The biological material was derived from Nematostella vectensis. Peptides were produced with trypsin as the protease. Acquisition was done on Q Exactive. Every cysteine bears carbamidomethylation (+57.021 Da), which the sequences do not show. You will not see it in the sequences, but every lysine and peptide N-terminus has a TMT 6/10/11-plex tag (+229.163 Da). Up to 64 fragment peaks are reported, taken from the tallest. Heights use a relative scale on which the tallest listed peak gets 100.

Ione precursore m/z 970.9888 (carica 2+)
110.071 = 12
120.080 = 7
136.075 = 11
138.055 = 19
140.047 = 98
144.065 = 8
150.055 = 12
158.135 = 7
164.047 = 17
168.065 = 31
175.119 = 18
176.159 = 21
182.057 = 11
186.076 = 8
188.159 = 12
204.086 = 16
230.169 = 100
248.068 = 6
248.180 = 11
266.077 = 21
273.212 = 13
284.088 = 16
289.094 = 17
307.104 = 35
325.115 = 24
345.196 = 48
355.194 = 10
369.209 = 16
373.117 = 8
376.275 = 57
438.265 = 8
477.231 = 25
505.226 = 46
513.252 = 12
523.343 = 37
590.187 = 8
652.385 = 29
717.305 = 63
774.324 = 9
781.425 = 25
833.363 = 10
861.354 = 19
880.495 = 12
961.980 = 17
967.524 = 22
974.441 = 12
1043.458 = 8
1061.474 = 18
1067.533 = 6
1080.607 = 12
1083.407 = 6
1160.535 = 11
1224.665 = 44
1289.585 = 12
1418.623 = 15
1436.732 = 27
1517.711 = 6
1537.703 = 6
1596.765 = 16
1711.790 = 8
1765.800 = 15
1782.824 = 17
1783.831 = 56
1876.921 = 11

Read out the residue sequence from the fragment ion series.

Precursor (2+) at m/z 970.9888: neutral mass 1939.963 Da.

We read the y series from the C-terminus, starting from water plus a proton (19.018):
y1 376.275: +357.257 = K(+229.16)
y2 523.343: +147.068 = F
y3 652.385: +129.042 = E
y4 781.425: +129.040 = E
y5 880.495: +99.070 = V
y6 967.524: +87.029 = S
y7 1080.607: +113.083 = L/I
y9 1224.665: +144.058 = tentatively G + S, order unknown
y11 1436.732: +212.067 = tentatively D + P, order unknown
y12 1596.765: +160.033 = C(+57.02)
MH+ exceeds the last y ion by 344.21, corresponding to D with the terminal +229.16

The b series is read from the N-terminus and starts from a proton (1.007):
b1 345.196: +344.189 = D with the terminal +229.16
b2 505.226: +160.030 = C(+57.02)
b4 717.305: +212.079 = tentatively D + P, order unknown
b5 774.324: +57.019 = G
b6 861.354: +87.030 = S
b7 974.441: +113.087 = L/I
b8 1061.474: +87.033 = S
b9 1160.535: +99.061 = V
b10 1289.585: +129.050 = E
b11 1418.623: +129.038 = E
What remains between the final b ion and the whole peptide (MH+, less water)? 504.34 = tentatively F + K(+229.16), order unknown

What the steps support is DC[212.079]GSLSVEEFK; they leave the rest open. I and L are not distinguished.

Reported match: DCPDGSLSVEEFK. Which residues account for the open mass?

212.079 = PD (calculated 212.080)
Calculated mass 1939.960 Da; observed 1939.963 Da.

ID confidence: high
Annotation: 120.080 -> imm(F) | 230.169 -> cleaved tag | 345.196 -> b1 | 373.117 -> internal-CPD | 376.275 -> y1 | 477.231 -> a2 | 505.226 -> b2 | 523.343 -> y2 | 652.385 -> y3 | 717.305 -> b4 | 774.324 -> b5 | 781.425 -> y4 | 833.363 -> a6 | 861.354 -> b6 | 880.495 -> y5 | 961.980 -> parent-H2O 2+ | 967.524 -> y6 | 974.441 -> b7 | 1043.458 -> b8-H2O | 1061.474 -> b8 | 1080.607 -> y7 | 1160.535 -> b9 | 1224.665 -> y9 | 1289.585 -> b10 | 1418.623 -> b11 | 1436.732 -> y11 | 1596.765 -> y12